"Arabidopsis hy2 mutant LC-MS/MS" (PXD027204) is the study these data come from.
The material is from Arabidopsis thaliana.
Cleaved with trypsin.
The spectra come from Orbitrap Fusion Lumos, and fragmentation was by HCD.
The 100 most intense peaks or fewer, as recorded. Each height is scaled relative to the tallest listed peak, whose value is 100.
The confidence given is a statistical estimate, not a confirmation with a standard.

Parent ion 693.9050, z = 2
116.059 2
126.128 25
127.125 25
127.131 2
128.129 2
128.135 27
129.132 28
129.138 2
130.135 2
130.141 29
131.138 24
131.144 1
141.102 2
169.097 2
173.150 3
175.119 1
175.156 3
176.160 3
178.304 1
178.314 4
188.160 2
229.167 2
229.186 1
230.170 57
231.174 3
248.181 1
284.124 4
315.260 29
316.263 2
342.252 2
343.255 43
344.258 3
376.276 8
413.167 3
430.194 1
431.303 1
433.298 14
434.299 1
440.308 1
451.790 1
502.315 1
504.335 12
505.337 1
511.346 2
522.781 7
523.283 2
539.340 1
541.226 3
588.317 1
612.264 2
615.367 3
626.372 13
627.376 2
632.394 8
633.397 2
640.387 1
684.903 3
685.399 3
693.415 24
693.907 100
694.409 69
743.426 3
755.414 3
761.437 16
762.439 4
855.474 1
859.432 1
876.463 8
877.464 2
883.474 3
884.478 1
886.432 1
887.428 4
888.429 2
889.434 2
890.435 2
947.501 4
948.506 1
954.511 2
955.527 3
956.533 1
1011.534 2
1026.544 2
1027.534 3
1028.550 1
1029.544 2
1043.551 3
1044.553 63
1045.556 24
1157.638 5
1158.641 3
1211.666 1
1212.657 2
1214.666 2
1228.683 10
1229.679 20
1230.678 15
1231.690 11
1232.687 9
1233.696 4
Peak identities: reporter 126.128; reporter 127.125; reporter 127.131; reporter 128.129; reporter 128.135; reporter 129.132; reporter 129.138; reporter 130.135; reporter 130.141; reporter 131.138; reporter 131.144; internal PA-28 141.102; internal PA 169.097; tag ion 230.170; tag ion 13C 231.174; internal PAD 284.124; a1 315.260; a1 13C 316.263; b1 343.255; b1 13C 344.258; y1 376.276; internal PADE 413.167; y2 433.298; y2 13C 434.299; b2 440.308; y3 504.335; y3 13C 505.337; b3 511.346; y8^2 522.781; y8^2 13C 523.283; internal PADEQ 541.226; internal PADEQA 612.264; y4-17 615.367; b4 626.372; b4 13C 627.376; y4 632.394; y4 13C 633.397; prec-18^2 684.903; prec-18^2 13C 685.399; prec^2 693.907; prec^2 13C 694.409; y5-18 743.426; b5 755.414; y5 761.437; y5 13C 762.439; a6 855.474; y6-17 859.432; y6 876.463; y6 13C 877.464; b6 883.474; b6 13C 884.478; y7 947.501; y7 13C 948.506; b7 954.511; b8 1011.534; y8-18 1026.544; y8-17 1027.534; y8 1044.553; y8 13C 1045.556
Best hit: [TMT6plex]-LPADEQAGK[TMT6plex] [0.99]
Theoretical neutral mass: 1385.7920 Da
Precursor mass error: +2.5 ppm
Intensity explained: 82%
Backbone bonds with an ion: 8 of 8
Measured neutral mass: 1385.795 Da
Order taken from the database: none